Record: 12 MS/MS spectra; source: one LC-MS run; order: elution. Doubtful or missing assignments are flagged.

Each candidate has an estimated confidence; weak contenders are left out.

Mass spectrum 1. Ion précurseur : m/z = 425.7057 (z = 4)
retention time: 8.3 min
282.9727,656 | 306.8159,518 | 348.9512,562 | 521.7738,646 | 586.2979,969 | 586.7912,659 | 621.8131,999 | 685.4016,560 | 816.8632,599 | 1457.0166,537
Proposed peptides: {"AQEEAEERYAGYKR": "60%", "another sequence or form": "40%"}
Precursor neutral mass: 1698.794 Da
Peak annotations:
y8++ 521.7738
y9++ 586.2979
y10++ 621.8131

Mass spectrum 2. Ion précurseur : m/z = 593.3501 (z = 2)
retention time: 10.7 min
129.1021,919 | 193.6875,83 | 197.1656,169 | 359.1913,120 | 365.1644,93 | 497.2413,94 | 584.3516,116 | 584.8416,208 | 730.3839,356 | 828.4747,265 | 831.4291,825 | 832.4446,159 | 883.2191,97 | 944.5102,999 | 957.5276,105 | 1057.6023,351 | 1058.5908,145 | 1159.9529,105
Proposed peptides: {"KLLTGNEAIAR": "90%"}
Intensity explained: 55%
From protein: Indolepyruvate oxidoreductase subunit IorA (iorA, A0A4P9C6R8)
Position in protein: 3-13
Organism: Eubacterium maltosivorans
Precursor neutral mass: 1184.686 Da
Peak annotations:
precursor-H2O++ 584.3516
precursor-NH3++ 584.8416
y7 730.3839
y8 831.4291
y9 944.5102
y10 1057.6023

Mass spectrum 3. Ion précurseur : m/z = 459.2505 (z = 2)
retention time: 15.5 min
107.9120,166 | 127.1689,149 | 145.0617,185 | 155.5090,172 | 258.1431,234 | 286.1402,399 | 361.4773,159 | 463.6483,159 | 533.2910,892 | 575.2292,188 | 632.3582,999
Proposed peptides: {"DGLVGSELK": "90%"}
Intensity explained: 73%
From protein: Hydroxyacid dehydrogenase (CPZ25_012655, A0A4P9CBC8)
Position in protein: 135-143
Organism: Eubacterium maltosivorans
Precursor neutral mass: 916.486 Da
Peak annotations:
a2 145.0617
a3 258.1431
b3 286.1402
y5 533.2910
y6 632.3582

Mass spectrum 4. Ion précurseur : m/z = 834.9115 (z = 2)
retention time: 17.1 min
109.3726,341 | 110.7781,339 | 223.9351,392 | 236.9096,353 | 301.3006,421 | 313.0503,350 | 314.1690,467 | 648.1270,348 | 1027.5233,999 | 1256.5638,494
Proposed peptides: {"EALVGGDPQENAEIAR": "60%", "another sequence or form": "40%"}
Precursor neutral mass: 1667.808 Da
Peak annotations:
b3 314.1690
y9 1027.5233
y12 1256.5638

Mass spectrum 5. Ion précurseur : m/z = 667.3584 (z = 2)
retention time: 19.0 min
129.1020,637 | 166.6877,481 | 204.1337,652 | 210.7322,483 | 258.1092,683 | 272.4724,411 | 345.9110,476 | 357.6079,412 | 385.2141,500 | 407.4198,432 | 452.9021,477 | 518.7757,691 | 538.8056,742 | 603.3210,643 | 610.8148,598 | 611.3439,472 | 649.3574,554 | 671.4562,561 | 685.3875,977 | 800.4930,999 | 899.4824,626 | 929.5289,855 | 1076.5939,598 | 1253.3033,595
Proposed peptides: {"AGEFEEGVKVLR": "90%"}
Intensity explained: 35%
From protein: Glutamine--tRNA ligase (CPZ25_004265, A0A4P9C544)
Position in protein: 163-174
Organism: Eubacterium maltosivorans
Precursor neutral mass: 1332.702 Da
Peak annotations:
b3 258.1092
y9++ 538.8056
y10++ 603.3210
y6 671.4562
y7 800.4930
y8 929.5289
y9 1076.5939

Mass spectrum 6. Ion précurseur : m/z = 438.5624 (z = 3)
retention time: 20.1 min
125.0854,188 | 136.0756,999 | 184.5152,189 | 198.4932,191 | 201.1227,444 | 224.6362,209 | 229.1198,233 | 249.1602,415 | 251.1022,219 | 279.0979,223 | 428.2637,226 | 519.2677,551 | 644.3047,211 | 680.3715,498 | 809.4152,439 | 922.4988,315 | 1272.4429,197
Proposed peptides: {"IYDLETERFK": "90%"}
Intensity explained: 75%
From protein: Cyclase family protein (CPZ25_002760, A0A4P9C4N6)
Position in protein: 47-56
Organism: Eubacterium maltosivorans
Precursor neutral mass: 1312.665 Da
Peak annotations:
imm Y 136.0756
int. DL-CO 201.1227
int. DL 229.1198
a2 249.1602
int. YD-CO 251.1022
int. YD 279.0979
y8++ 519.2677
y5 680.3715
y6 809.4152
y7 922.4988

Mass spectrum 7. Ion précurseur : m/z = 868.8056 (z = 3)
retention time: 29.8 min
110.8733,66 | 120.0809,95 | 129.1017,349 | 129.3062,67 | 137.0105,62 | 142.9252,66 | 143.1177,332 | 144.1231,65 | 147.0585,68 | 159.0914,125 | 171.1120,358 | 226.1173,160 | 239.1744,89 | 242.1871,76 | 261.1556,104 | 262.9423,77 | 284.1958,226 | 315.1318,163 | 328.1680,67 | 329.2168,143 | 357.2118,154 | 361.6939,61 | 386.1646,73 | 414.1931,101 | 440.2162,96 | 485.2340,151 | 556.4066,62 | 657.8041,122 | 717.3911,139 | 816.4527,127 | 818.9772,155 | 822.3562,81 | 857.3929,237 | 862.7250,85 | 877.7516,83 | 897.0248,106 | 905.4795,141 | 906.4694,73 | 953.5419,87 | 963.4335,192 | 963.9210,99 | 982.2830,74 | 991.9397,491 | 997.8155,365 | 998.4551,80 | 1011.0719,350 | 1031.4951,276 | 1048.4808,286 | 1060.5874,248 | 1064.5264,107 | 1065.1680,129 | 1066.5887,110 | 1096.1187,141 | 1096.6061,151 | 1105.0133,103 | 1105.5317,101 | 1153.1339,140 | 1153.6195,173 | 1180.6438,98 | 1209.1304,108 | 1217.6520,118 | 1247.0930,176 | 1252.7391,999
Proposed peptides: {"VAENAVDNGVTLKLNHLVTNIQNK": "90%"}
Intensity explained: 34%
From protein: FAD/NAD(P)-binding oxidoreductase (CPZ25_007855, A0A4P9C7A4)
Position in protein: 155-178
Organism: Eubacterium maltosivorans
Precursor neutral mass: 2603.395 Da
Peak annotations:
y1-H2O 129.1017
a2 143.1177
a2 isotope 144.1231
b2 171.1120
y2 261.1556
int. AEN 315.1318
int. AENA 386.1646
b4 414.1931
b5 485.2340
y6 717.3911
y7 816.4527
y17++ 953.5419
y18++ 1011.0719
y19++ 1060.5874
y9 1066.5887
y20++ 1096.1187
y21++ 1153.1339
y10 1180.6438
y22-NH3++ 1209.1304
y22++ 1217.6520

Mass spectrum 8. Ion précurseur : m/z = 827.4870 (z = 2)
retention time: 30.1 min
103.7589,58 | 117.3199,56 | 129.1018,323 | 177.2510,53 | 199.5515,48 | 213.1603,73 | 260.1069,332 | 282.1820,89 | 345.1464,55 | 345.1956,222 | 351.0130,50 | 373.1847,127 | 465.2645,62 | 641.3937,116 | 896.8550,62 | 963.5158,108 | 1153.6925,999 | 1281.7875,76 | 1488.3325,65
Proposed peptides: {"MAGLKPDAVIIVATVR": "60%", "another sequence or form": "40%"}
Precursor neutral mass: 1652.959 Da
Peak annotations:
int. VI 213.1603
b3 260.1069
a4 345.1956
b4 373.1847
y12++ 641.3937
y11 1153.6925
y12 1281.7875

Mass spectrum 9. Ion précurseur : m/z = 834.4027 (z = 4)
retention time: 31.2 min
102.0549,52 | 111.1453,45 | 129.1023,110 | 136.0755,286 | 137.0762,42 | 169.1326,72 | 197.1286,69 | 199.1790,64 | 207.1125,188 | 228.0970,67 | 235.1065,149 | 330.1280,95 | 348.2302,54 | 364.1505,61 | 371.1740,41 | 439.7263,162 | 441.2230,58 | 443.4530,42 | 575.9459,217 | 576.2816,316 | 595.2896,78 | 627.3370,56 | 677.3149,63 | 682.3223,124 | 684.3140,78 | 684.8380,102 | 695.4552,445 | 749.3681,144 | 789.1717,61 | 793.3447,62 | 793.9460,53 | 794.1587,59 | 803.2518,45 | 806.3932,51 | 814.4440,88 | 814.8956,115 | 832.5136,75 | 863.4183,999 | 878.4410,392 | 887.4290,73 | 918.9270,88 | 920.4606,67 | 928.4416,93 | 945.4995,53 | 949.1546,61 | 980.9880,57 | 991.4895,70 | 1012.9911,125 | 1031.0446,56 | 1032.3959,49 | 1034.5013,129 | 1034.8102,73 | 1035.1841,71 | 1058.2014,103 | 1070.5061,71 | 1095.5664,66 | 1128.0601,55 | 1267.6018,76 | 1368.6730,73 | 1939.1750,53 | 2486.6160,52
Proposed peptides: {"YAEEALKYNLDGLEPMEDYEEHPPKVVR": "90%"}
Intensity explained: 56%
From protein: Ribosome hibernation promoting factor (raiA, A0A4P9CE77)
Position in protein: 96-123
Organism: Eubacterium maltosivorans
Precursor neutral mass: 3333.582 Da
Peak annotations:
imm E 102.0549
imm Y 136.0755
a2 207.1125
b2 235.1065
int. AEE 330.1280
y6++ 348.2302
b3 364.1505
y14+++ 575.9459
y14+++ isotope 576.2816
y10++ 627.3370
b6 677.3149
b12++ 684.3140
y11++ 684.8380
y6 695.4552
y12++ 749.3681
y13++ 814.8956
y7 832.5136
y14++ 863.4183
y15-H2O++ 918.9270
y17++ 1012.9911
y18++ 1070.5061
y11 1368.6730

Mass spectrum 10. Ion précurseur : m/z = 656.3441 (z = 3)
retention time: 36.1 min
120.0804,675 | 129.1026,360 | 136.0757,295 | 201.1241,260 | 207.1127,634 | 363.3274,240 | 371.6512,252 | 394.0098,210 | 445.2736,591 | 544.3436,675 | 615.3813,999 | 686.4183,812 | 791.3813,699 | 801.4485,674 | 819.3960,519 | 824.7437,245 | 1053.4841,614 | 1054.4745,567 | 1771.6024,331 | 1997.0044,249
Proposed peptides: {"SFDKAELFDLDAAVAQVK": "90%"}
Intensity explained: 61%
From protein: Large ribosomal subunit protein uL1 (rplA, A0A4P9CC81)
Position in protein: 13-30
Organism: Eubacterium maltosivorans
Precursor neutral mass: 1966.010 Da
Peak annotations:
imm F 120.0804
y1-H2O 129.1026
a2 207.1127
y4 445.2736
y5 544.3436
y6 615.3813
y7 686.4183
y8 801.4485
b9 1053.4841

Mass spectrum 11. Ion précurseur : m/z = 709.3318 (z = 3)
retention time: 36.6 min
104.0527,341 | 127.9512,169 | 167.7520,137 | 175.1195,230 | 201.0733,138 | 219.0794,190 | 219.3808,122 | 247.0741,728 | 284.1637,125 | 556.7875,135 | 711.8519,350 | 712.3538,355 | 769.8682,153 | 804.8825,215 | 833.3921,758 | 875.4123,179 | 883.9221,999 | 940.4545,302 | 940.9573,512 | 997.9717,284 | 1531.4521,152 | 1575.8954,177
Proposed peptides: {"MDITGADFYHAVDMIRDR": "90%"}
Intensity explained: 83%
From protein: Elongation factor G (fusA, A0A4P9C8N5)
Position in protein: 137-154
Organism: Eubacterium maltosivorans
Precursor neutral mass: 2124.974 Da
Peak annotations:
imm M 104.0527
y1 175.1195
a2 219.0794
b2 247.0741
y9++ 556.7875
y11++ 711.8519
y11++ isotope 712.3538
y13++ 804.8825
y14++ 833.3921
y15-NH3++ 875.4123
y15++ 883.9221
y16++ 940.4545
y16++ isotope 940.9573
y17++ 997.9717

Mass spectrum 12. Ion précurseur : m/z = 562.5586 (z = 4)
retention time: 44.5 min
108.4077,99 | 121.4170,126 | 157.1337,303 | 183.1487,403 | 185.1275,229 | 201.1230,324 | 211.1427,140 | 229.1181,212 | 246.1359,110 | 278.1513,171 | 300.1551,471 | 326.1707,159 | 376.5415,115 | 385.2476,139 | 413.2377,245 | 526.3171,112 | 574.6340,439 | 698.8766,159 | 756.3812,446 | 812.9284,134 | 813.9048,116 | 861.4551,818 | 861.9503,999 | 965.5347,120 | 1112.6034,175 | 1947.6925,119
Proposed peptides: {"LADIIPIDDAVKFMKEGIMK": "90%"}
Intensity explained: 86%
From protein: Pyruvate:ferredoxin oxidoreductase (nifJ, A0A4P9C5U9)
Position in protein: 568-587
Organism: Eubacterium maltosivorans
Precursor neutral mass: 2246.205 Da
Peak annotations:
a2 157.1337
int. IP-CO 183.1487
b2 185.1275
int. DI-CO 201.1230
int. IP 211.1427
int. DI 229.1181
y2 278.1513
b3 300.1551
int. PID 326.1707
b4 413.2377
b5 526.3171
y15+++ 574.6340
y12++ 698.8766
y13++ 756.3812
y14++ 812.9284
y15++ 861.4551
y15++ isotope 861.9503
y17-H2O++ 965.5347

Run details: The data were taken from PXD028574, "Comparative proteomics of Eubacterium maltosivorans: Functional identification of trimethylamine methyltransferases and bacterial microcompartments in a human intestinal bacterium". Sample origin: Eubacterium maltosivorans. Cell pellets were sonicated, reduced (DTT), denatured (urea), alkylated (acrylamide), cleaned up by PAC on speedbeads, trypsin-digested overnight; peptides analysed by nanoLC-MS/MS on an Orbitrap Exploris 480. Sample details: material: cells; medium: basal medium with 2.5 g/L peptone and 2.5 g/L yeast extract; time: late exponential phase. Cleavage enzyme: trypsin. Measured on Orbitrap Exploris 480 (HCD).